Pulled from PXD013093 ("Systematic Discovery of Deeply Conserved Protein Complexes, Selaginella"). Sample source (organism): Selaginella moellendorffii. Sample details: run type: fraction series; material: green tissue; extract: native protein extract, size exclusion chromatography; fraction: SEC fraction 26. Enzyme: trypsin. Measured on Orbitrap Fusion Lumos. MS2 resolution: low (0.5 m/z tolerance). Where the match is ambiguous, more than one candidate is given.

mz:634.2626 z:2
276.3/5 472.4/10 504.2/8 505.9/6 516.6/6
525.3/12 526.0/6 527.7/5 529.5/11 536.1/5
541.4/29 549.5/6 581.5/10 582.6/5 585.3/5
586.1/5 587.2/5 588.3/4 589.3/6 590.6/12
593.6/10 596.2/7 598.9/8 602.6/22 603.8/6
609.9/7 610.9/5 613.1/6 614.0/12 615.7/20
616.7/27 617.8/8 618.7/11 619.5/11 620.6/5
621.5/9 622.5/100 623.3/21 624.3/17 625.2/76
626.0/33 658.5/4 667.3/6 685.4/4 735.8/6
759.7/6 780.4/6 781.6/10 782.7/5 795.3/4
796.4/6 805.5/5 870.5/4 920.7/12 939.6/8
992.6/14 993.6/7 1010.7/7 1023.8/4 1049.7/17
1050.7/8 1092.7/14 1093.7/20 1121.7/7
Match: SMEDM[+15.9949]EGPVEK (confidence 0.99)
Error: -0.1 ppm
Bond coverage: 8 of 10
Order not shown by the fragments: S1-M2, P8-V9
What each peak is: 276.3 = y2 +EK, 472.4 = y4 +PV, 529.5 = y5 +G, 658.5 = y6 +E, 805.5 = y7 +M[+15.9949], 920.7 = y8 +D, 1049.7 = y9 +E, 525.3 = y9^2+, 796.4 = b7, 992.6 = b9 +PV, 1121.7 = b10 +E, 625.2 = p-H2O^2+, 993.6 = b9 iso1, 1050.7 = y9 iso1